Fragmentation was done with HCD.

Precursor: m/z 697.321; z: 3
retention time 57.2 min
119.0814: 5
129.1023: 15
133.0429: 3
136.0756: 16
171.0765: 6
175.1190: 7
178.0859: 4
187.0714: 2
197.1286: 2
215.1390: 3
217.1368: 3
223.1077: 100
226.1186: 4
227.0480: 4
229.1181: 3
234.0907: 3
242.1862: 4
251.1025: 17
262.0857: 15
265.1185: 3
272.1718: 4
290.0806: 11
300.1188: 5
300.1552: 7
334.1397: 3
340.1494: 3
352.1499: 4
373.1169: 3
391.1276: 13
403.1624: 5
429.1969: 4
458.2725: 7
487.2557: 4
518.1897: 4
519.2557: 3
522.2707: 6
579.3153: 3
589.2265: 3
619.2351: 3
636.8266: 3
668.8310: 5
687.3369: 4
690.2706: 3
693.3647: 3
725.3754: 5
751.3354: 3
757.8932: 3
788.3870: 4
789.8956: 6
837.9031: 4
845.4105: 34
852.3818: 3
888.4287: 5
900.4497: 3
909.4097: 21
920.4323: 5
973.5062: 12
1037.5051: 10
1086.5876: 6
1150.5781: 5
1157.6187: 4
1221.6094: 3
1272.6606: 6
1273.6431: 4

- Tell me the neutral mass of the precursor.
  Result 2088.941 Da; calc: (m/z − 1.00728) × 3.

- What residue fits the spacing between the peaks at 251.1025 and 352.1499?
  A difference of 101.0474 is observed; it matches threonine (T), residue mass 101.0477.

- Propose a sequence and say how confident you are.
  SYTC[Carbamidomethyl]EIDALKGTNDSLM[Oxidation]R
Reliability: confident
Competing matches: none

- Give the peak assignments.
  175.1190 is y1 | 522.2707 is y4 | 751.3354 is y6 | 852.3818 is y7 | 909.4097 is y8 | 1037.5051 is y9 | 519.2557 is y9++ | 1150.5781 is y10 | 668.8310 is y12++ | 725.3754 is y13++ | 789.8956 is y14++ | 920.4323 is y16++ | 251.1025 is b2 | 352.1499 is b3 | 458.2725 is y4-CH4SO | 687.3369 is y6-CH4SO | 788.3870 is y7-CH4SO | 845.4105 is y8-CH4SO | 973.5062 is y9-CH4SO | 487.2557 is y9-CH4SO++ | 1086.5876 is y10-CH4SO | 1272.6606 is y12-CH4SO | 636.8266 is y12-CH4SO++ | 757.8932 is y14-CH4SO++ | 888.4287 is y16-CH4SO++ | 334.1397 is b3-H2O | 223.1077 is a2 | 187.0714 is int DA | 229.1181 is int ID | 234.0907 is int TC[Carbamidomethyl]-CO | 242.1862 is int LK | 262.0857 is int TC[Carbamidomethyl] | 265.1185 is int YT | 290.0806 is int C[Carbamidomethyl]E | 300.1552 is int IDA | 373.1169 is int TC[Carbamidomethyl]E-H2O | 391.1276 is int TC[Carbamidomethyl]E | 403.1624 is int C[Carbamidomethyl]EI | 429.1969 is int EIDA | 518.1897 is int C[Carbamidomethyl]EID | 133.0429 is immonium C(cam) | 136.0756 is immonium Y

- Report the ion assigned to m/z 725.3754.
  At m/z 725.3754 the ion is y13++, which denotes the last 13 residues (IDALKGTNDSLMR), charge 2+.

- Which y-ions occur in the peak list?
  y1, y4, y6, y7, y8, y9, y10, y12, y13, y14 and y16.

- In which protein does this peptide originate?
  Desmin (DES, P17661), residues 330 to 347.